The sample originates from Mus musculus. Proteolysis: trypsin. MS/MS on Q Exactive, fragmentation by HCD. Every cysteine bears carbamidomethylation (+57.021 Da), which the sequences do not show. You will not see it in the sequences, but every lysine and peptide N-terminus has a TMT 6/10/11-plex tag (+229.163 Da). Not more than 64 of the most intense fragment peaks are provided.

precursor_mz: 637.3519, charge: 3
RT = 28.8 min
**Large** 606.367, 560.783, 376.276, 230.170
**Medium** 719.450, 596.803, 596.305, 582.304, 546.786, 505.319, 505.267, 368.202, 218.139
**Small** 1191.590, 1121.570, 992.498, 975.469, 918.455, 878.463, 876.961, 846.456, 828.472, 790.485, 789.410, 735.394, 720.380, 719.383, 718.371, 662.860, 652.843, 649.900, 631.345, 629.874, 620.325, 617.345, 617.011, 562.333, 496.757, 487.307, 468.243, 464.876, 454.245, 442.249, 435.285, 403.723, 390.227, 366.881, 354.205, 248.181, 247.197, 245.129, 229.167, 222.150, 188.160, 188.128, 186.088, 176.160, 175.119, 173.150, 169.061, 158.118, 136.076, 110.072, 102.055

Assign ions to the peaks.
y1 = 376.276, y2 = 505.319, y4 = 719.450, y5 = 790.485, b2++ = 222.150, b3 = 606.367, b4 = 735.394, b4++ = 368.202, b5++ = 403.723, b6++ = 468.243, b7 = 992.498, b7++ = 496.757, b8++ = 560.783, b9 = 1191.590, b9++ = 596.305, b10++ = 652.843, y2-H2O = 487.307, b4-NH3 = 718.371, b5-NH3 = 789.410, b6-NH3 = 918.455, b7-NH3 = 975.469, p-H2O+++ = 631.345, int. GQ = 186.088, Imm-E = 102.055, Imm-Y = 136.076, cleaved tag = 230.170, b9++ isotope = 596.803

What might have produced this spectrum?
1) GRYEAEGQALTEK | 99%